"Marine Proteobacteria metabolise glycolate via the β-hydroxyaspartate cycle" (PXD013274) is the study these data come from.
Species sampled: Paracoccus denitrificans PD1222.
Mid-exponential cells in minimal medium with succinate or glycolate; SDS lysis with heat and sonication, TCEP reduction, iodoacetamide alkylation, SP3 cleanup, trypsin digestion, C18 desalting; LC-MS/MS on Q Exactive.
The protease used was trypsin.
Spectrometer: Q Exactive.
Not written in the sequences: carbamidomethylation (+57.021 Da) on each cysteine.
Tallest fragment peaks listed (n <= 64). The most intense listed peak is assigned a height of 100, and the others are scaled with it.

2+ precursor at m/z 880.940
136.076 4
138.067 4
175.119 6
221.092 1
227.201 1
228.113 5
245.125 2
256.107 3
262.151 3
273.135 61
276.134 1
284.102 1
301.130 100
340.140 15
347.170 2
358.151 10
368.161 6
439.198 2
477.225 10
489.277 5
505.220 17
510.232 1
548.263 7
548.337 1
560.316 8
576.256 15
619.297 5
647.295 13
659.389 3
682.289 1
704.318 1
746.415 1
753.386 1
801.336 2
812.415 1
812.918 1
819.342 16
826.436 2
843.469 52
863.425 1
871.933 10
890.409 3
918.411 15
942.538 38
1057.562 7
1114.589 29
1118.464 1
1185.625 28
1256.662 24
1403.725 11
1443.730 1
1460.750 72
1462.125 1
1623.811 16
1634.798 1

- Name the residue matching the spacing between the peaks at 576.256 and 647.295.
  It works out to 71.039, which fits alanine (A) (residue mass 71.037).

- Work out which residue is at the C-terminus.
  Arginine [R].

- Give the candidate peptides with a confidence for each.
  HYGFAAGDVPSVAGGLSR (almost certain)

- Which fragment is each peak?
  {"y1 +R": 175.119, "y2 +S": 262.151, "y5 +GGL": 489.277, "y6 +A": 560.316, "y7 +V": 659.389, "y8 +S": 746.415, "y9 +P": 843.469, "y10 +V": 942.538, "y11 +D": 1057.562, "y12 +G": 1114.589, "y13 +A": 1185.625, "y14 +A": 1256.662, "y15 +F": 1403.725, "y16 +G": 1460.750, "y17 +Y": 1623.811, "y17 2+": 812.415, "b2 +HY": 301.130, "b3 +G": 358.151, "b4 +F": 505.220, "b5 +A": 576.256, "b6 +A": 647.295, "b7 +G": 704.318, "b8 +D": 819.342, "b9 +V": 918.411, "y2-NH3": 245.125, "y9-NH3": 826.436, "y16-NH3": 1443.730, "b3-H2O": 340.140, "b8-H2O": 801.336, "a2": 273.135, "a4": 477.225, "a5": 548.263, "a6": 619.297, "precursor-H2O 2+": 871.933, "internal-YG": 221.092, "internal-GFA": 276.134, "internal-GFAA": 347.170, "internal-YGF": 368.161, "internal-YGFA": 439.198, "imm Y": 136.076, "y17 2+ iso1": 812.918}

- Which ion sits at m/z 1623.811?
  The peak at m/z 1623.811 belongs to y17, i.e. the last 17 residues (YGFAAGDVPSVAGGLSR), charge 1+.